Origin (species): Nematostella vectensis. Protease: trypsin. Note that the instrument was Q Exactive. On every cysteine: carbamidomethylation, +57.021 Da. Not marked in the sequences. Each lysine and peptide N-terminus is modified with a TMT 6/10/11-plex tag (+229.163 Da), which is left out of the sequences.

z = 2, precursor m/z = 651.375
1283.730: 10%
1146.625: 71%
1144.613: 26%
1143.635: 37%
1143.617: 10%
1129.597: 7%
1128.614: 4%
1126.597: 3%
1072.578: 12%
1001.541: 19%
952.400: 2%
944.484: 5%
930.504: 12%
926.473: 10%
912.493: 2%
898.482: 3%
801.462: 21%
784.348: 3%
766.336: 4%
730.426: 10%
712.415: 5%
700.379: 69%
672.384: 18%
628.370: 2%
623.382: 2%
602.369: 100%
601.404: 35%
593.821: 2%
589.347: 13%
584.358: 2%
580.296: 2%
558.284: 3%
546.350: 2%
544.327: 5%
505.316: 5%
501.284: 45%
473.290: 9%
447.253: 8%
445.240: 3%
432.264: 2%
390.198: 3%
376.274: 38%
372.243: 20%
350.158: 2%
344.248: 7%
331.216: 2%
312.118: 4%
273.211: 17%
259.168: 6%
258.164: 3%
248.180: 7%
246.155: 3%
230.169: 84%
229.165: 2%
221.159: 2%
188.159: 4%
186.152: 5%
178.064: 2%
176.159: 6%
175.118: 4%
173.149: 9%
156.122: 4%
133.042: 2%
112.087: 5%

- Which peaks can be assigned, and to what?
  230.169,tag ion
273.211,a(1)
344.248,a(2)
372.243,b(2)
376.274,y(1)
473.290,a(3)
501.284,b(3)
505.316,y(2)
584.358,y(3)-H2O
602.369,y(3)
672.384,a(5)
700.379,b(5)
712.415,y(4)-H2O
730.426,y(4)
801.462,y(5)
898.482,a(7)
912.493,y(6)-H2O
926.473,b(7)
930.504,y(6)
1001.541,y(7)

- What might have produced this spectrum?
    AAEAQPEK, probability 99%

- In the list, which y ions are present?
  y1, y2, y3, y4, y5, y6 and y7.

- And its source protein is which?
  Uncharacterized protein (NEMVEDRAFT_v1g248322, A7T099), residues 9 to 16.

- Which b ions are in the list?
  b2, b3, b5 and b7.

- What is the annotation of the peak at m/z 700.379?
  The peak at m/z 700.379 is b(5): the first 5 residues (AAEAQ), charge 1+.